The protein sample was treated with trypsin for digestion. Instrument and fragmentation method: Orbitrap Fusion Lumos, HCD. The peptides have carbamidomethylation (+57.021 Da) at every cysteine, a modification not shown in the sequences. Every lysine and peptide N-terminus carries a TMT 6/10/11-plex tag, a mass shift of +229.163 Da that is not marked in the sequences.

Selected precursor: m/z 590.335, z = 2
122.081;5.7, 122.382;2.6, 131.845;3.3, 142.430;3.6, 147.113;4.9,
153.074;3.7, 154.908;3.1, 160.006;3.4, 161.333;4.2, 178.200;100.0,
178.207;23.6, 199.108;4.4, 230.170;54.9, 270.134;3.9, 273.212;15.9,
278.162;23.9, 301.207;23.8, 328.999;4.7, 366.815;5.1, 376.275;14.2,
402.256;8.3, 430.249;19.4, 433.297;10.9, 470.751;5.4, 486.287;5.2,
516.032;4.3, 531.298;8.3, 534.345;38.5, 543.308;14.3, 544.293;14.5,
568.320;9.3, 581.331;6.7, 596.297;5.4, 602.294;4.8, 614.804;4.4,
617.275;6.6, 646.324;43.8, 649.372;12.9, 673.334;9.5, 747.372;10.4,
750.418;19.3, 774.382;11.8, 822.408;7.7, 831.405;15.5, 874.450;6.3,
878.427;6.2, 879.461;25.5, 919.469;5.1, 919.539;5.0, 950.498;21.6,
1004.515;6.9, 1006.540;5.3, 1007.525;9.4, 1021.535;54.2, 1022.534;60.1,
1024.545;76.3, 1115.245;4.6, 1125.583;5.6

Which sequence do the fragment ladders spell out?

Precursor (2+) at m/z 590.335: neutral mass 1178.655 Da.

We read the y series from the C-terminus, starting from water plus a proton (19.018):
y1 376.275: +357.257 = K(+229.16)
y2 433.297: +57.022 = G
y3 534.345: +101.048 = T
y4 649.372: +115.027 = D
y5 750.418: +101.046 = T
y6 879.461: +129.043 = E
Delta mass, final y ion to intact peptide (MH+): 300.20 = A with the terminal +229.16

Series: b; read from: N-terminus; start: a proton (1.007):
b1 301.207: +300.200 = A with the terminal +229.16
b2 430.249: +129.042 = E
b3 531.298: +101.049 = T
b4 646.324: +115.026 = D
b5 747.372: +101.048 = T
Final b -> MH+ less water: 414.28 = a mass that would fit G + K(+229.16)

Matched peptide: AETDTGK. Calculated mass: 1178.655 Da.

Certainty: high, 99%
Identified fragments: 230.170 is cleaved tag, 646.324 is b4+, 534.345 is y3+, 879.461 is y6+, 301.207 is b1+, 430.249 is b2+, 750.418 is y5+, 273.212 is a1+, 376.275 is y1+, 649.372 is y4+, 433.297 is y2+, 747.372 is b5+, 402.256 is a2+, 531.298 is b3+, 581.331 is p-H2O++